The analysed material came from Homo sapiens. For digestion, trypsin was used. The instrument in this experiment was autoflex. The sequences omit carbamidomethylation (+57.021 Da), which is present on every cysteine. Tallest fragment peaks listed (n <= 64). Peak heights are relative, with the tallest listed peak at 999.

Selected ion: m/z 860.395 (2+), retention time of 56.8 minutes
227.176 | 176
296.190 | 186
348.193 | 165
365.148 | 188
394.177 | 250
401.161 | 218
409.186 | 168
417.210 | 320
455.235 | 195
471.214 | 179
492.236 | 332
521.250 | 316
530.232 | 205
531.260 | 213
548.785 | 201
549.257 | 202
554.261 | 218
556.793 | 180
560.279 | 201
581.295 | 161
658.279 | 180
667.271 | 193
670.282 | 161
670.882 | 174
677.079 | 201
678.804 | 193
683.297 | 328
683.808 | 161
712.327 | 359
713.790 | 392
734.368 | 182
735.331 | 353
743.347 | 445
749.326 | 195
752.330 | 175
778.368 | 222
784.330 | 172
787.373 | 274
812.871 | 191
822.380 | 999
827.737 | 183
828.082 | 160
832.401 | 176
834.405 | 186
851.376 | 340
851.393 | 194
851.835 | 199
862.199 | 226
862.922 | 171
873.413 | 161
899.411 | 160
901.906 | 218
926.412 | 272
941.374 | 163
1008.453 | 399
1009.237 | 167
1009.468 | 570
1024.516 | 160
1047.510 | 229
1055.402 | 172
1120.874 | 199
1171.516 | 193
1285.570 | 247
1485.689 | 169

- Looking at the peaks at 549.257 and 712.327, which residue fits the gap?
  Measured gap 163.070 versus residue mass 163.063: a match to tyrosine (Y).

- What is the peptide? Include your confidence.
  1. FSLSGGYWN(deam)SVSDTAK (prob. 0.90)

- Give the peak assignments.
  * 348.19 = b3
* 417.21 = b4-H2O
* 492.24 = b5
* 521.25 = y5
* 531.26 = b6-H2O
* 549.26 = b6
* 712.33 = b7
* 743.35 = y14++
* 822.38 = y8
* 851.39 = prec-H2O++
* 1008.45 = y9
* 1171.52 = y10
* 1285.57 = y12
* 1485.69 = y14

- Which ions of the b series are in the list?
  b3, b5, b6 and b7.

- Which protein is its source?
  Ribosomal protein S6 kinase alpha-3 (RPS6KA3, P51812), residues 638 to 653.